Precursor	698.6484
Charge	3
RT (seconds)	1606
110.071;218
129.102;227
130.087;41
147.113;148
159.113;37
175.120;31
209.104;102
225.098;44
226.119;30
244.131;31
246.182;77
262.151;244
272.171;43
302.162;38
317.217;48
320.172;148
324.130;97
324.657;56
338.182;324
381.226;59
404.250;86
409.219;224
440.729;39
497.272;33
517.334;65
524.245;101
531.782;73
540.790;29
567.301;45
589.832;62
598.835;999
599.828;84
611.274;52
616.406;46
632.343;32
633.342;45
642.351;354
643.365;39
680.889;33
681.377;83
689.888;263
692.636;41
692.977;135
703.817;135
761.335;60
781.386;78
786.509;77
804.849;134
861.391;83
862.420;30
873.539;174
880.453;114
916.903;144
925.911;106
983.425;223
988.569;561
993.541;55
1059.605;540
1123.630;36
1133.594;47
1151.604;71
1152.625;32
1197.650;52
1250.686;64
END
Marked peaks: y1 175.120; b2-18 226.119; b2 244.131; y2 262.151; y5^2 324.657; p-17^3 692.977; y12^2 703.817; y13^2 761.335; y14^2 804.849; y15^2 861.391; b16^2 916.903; y16^2 925.911; y17^2 983.425
Proposed peptide: KDELSDWSLAGEDDRDSR
Confidence: 99%
Monoisotopic mass: 2092.9298 Da | Intensity explained: 18% | Backbone bonds with an ion: 9 of 17 | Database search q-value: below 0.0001 | Organism: Homo sapiens | Measured neutral mass: 2092.923 Da | Order taken from the database: W7-D13, D14-D16

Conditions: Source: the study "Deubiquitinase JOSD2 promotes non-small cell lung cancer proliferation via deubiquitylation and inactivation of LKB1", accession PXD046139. In terms of species, the sample is from Homo sapiens. The sample: material: cell lysate affinity pull-down. Digest: trypsin. Spectra were recorded on Q Exactive Plus using HCD fragmentation.